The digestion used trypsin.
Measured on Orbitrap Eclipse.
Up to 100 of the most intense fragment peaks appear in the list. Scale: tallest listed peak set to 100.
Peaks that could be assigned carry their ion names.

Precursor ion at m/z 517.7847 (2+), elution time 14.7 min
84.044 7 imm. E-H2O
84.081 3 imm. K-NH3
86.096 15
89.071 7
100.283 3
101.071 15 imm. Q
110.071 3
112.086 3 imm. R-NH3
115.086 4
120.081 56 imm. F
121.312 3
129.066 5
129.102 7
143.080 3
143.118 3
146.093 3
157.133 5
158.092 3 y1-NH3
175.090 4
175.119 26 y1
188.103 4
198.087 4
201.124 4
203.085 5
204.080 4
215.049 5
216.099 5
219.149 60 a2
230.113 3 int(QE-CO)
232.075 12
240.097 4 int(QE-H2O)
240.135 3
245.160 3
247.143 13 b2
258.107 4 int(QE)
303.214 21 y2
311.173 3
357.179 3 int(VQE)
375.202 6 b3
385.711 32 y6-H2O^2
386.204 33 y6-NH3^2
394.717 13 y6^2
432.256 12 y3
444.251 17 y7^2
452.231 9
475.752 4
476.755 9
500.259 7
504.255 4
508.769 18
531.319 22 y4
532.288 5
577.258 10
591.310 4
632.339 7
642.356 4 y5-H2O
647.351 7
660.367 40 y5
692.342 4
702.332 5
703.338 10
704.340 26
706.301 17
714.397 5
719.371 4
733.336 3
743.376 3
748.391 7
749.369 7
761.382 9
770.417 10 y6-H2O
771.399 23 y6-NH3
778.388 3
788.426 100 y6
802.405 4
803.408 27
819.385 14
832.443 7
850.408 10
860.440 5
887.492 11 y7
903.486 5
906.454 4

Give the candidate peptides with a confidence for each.
FVQEVEKR
Chance of being right: 0.99

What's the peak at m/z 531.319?
The peak at m/z 531.319 is the ion y4, which here means the last 4 residues (VEKR), charge 1+.

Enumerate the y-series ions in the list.
y1, y2, y3, y4, y5, y6 and y7.